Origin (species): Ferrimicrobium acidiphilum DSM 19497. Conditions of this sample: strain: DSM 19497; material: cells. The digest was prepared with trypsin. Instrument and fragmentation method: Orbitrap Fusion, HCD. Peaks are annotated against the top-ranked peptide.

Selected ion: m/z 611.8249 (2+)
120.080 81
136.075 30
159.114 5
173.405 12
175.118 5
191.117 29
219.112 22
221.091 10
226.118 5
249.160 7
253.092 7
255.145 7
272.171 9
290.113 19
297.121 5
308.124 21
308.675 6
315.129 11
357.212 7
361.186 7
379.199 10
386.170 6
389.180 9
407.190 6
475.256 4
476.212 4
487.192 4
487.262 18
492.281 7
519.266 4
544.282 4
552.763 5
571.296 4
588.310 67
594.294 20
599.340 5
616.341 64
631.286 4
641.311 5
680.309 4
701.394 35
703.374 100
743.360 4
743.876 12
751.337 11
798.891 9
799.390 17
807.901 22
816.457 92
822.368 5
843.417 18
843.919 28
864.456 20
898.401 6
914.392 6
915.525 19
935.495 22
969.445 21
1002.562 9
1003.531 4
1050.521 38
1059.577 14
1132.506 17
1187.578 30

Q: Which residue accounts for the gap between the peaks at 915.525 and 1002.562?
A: A difference of 87.037 is observed; it matches serine (S), residue mass 87.032.

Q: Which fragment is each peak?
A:
y(1) 175.118
y(6) 616.341
y(6) 2+ 308.675
y(7) 703.374
y(8) 816.457
y(9) 915.525
y(10) 1002.562
y(11) 1059.577
b(2) 221.091
b(3) 308.124
b(4) 407.190
b(3)-H2O 290.113
b(4)-H2O 389.180
a(4) 379.199
internal GSVL 357.212
imm. Y 136.075

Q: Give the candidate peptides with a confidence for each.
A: YGSVLSPSLGSR
Estimated confidence: 99%
Alternatives: nothing close

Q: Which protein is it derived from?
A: XdhC Rossmann domain-containing protein (FEAC_01950, A0A0D8FY90), residues 47 to 58.